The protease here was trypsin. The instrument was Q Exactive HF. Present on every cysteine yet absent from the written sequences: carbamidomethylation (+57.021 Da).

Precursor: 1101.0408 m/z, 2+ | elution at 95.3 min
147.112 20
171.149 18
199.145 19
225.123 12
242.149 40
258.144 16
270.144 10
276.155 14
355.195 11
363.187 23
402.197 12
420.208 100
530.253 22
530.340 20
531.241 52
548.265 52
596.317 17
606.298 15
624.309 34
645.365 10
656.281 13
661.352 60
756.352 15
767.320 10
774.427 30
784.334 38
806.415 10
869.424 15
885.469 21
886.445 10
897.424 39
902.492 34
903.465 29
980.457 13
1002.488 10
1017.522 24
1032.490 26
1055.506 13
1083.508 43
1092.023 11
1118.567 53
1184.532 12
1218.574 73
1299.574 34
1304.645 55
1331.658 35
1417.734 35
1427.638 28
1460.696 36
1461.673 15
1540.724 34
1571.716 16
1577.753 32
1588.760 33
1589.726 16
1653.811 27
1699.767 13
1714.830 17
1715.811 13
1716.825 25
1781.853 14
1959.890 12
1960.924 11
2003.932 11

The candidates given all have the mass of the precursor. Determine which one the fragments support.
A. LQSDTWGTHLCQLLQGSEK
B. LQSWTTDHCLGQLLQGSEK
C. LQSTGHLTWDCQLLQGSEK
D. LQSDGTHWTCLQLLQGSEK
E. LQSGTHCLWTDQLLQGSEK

(E)

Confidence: confident, 99%
What each peak is: 147.11 [y1] | 225.12 [b2-NH3] | 242.15 [b2] | 258.14 [y2-H2O] | 276.16 [y2] | 363.19 [y3] | 402.20 [y4-H2O] | 420.21 [y4] | 530.25 [y5-H2O] | 531.24 [y5-NH3] | 548.27 [y5] | 596.32 [a6] | 606.30 [b6-H2O] | 624.31 [b6] | 661.35 [y6] | 767.32 [b7-NH3] | 774.43 [y7] | 784.33 [b7] | 869.42 [a8] | 885.47 [y8-NH3] | 897.42 [b8] | 902.49 [y8] | 980.46 [y17^2] | 1017.52 [y9] | 1055.51 [a9] | 1083.51 [b9] | 1092.02 [precursor-H2O^2] | 1118.57 [y10] | 1184.53 [b10] | 1299.57 [b11] | 1304.65 [y11] | 1417.73 [y12] | 1427.64 [b12] | 1540.72 [b13] | 1577.75 [y13] | 1653.81 [b14] | 1714.83 [y14] | 1781.85 [b15] | 1959.89 [y17]